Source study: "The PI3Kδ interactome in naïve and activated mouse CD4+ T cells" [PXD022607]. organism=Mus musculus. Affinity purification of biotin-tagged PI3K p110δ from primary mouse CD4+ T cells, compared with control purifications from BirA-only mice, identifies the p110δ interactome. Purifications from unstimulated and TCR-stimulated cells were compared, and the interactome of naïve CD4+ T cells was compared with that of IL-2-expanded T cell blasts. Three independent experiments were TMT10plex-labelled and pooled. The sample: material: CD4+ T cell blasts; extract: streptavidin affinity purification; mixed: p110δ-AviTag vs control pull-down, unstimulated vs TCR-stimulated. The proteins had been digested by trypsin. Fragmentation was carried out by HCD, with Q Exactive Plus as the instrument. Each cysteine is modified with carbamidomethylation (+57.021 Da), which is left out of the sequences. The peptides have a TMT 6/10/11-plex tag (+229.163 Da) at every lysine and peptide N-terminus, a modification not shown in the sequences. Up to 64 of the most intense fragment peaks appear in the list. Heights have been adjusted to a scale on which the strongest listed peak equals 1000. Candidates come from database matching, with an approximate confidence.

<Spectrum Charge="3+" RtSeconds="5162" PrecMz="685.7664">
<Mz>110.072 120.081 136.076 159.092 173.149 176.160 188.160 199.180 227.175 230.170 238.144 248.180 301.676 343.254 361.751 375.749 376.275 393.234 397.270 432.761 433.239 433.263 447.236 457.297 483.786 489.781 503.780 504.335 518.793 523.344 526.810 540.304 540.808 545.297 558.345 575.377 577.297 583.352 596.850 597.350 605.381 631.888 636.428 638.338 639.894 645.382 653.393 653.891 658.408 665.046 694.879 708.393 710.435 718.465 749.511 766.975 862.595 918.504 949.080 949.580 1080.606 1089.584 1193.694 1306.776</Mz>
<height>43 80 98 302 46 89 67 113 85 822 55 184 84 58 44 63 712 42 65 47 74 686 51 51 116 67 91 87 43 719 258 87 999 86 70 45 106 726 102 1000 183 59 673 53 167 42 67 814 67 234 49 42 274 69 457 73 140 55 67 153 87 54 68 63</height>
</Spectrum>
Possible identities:
* YKDTNLLILFK, probability 0.99
PTMs: only the fixed ones
Elemental formula: C90[13C]12H166N17[15N]3O23
Theoretical neutral mass: 2054.2748 Da
Share of listed intensity explained: 65%
Backbone bonds with an ion: 10 of 10
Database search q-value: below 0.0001
Protein's organism: Mus musculus
Order taken from the database: none
Annotated peaks: imm. F 120.08, imm. Y 136.08, internal LL-CO 199.18, internal LL 227.18, cleaved tag 230.17, b2++ 375.75, y1+ 376.28, b1+ 393.23, b3++ 433.26, b4++ 483.79, y2+ 523.34, b5++ 540.81, b6++ 597.35, y3+ 636.43, b7-NH3++ 645.38, b7++ 653.89, b8++ 710.44, y4+ 749.51, b9++ 766.98, y5+ 862.60, b5+ 1080.61, b6+ 1193.69, b7+ 1306.78